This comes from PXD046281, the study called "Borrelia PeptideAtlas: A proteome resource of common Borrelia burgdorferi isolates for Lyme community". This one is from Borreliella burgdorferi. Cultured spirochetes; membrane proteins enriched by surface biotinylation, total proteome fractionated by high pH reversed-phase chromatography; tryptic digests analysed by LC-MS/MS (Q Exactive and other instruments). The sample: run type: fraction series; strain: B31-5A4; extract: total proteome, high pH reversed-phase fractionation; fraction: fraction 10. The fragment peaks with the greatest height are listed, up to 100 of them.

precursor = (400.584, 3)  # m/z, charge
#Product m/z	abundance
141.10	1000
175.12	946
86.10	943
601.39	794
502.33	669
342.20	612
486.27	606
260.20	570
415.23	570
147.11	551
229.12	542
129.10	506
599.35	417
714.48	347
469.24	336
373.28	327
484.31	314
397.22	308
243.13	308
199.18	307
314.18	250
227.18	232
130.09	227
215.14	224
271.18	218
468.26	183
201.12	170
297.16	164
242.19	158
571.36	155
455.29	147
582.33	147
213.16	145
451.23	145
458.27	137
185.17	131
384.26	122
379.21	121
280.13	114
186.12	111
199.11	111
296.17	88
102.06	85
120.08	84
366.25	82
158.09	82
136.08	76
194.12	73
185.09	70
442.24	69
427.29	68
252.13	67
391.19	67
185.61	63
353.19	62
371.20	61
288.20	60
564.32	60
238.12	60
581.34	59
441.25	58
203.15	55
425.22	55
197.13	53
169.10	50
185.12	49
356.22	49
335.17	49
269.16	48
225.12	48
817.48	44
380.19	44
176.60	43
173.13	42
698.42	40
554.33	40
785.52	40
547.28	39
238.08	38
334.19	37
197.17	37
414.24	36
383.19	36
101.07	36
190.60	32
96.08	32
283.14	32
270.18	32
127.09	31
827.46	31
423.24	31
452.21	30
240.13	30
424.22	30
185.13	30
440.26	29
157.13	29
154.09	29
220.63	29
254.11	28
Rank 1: NKKLN(+0.98)EVLLK - 75%; or NKKN(+0.98)LEVLLK - 15%; or NKKLN(+0.98)VELLK - 5%
Two adjacent residues could be the other way round.
Peak annotations (best match):
* 86.10 = Imm-L/I
* 102.06 = Imm-E
* 129.10 = y1-18
* 130.09 = y1-17
* 147.11 = y1
* 186.12 = b3(2+)
* 242.19 = y2-18
* 260.20 = y2
* 342.20 = internal-EVL
* 373.28 = y3
* 455.29 = internal-EVLL
* 571.36 = a5
* 581.34 = b5-18
* 582.33 = b5-17
* 599.35 = b5
* 601.39 = y5
* 827.46 = b7